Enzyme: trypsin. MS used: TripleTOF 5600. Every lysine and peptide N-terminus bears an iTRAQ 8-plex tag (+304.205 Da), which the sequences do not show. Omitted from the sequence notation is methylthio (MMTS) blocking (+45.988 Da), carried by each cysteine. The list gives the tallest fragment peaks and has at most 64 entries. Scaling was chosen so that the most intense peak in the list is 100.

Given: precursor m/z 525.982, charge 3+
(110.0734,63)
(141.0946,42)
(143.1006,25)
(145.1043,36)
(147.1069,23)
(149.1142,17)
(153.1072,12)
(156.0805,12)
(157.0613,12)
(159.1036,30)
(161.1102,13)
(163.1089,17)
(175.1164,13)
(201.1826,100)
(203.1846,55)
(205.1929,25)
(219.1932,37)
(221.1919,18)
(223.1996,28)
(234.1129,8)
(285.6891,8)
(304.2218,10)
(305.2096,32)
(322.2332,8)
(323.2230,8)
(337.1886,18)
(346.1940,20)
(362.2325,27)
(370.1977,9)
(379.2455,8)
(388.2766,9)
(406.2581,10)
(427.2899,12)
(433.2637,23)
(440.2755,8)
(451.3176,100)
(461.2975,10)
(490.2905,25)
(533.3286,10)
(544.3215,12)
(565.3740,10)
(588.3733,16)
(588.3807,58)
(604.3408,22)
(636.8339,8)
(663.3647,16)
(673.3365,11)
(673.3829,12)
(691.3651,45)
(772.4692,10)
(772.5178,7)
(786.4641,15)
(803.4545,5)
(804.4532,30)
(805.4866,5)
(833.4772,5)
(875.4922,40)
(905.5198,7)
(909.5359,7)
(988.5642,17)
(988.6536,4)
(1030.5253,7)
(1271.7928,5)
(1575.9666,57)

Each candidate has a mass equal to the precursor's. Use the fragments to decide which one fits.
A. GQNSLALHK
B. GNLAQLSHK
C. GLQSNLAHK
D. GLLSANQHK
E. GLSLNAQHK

Candidate A.

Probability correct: 99%
Annotation: 110.0734 is imm. H; 305.2096 is whole tag; 362.2325 is b(1)+; 451.3176 is y(1)+; 490.2905 is b(2)+; 588.3807 is y(2)+; 604.3408 is b(3)+; 691.3651 is b(4)+; 804.4532 is b(5)+; 875.4922 is b(6)+; 988.5642 is b(7)+